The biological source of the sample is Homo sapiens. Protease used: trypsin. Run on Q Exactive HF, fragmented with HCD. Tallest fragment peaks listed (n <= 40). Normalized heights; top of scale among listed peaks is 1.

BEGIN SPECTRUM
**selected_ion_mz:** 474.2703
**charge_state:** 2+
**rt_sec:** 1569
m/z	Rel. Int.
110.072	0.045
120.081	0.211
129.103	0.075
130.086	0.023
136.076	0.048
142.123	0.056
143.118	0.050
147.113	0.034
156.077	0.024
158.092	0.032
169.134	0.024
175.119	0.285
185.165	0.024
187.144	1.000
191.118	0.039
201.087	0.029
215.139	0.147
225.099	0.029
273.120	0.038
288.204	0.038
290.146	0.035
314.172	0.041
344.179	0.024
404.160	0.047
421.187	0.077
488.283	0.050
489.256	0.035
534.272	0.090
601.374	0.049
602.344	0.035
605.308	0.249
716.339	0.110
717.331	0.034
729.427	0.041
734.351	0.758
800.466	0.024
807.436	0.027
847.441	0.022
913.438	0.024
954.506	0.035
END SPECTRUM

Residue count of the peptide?
8 residues in total.

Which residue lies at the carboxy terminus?
Residue: arginine (R).

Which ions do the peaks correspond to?
175.119,y1
488.283,y4
601.374,y5
729.427,y6
800.466,y7
158.092,y1-NH3
191.118,a2
120.081,immonium F

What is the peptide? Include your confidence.
FAQLALER (99%)
Probably mixed in: TIEALMDR (2+, m/z 474.74): b2 215.139, y2 290.146, y3 421.187, y4 534.272, y5 605.308, y6 734.351, y7 847.441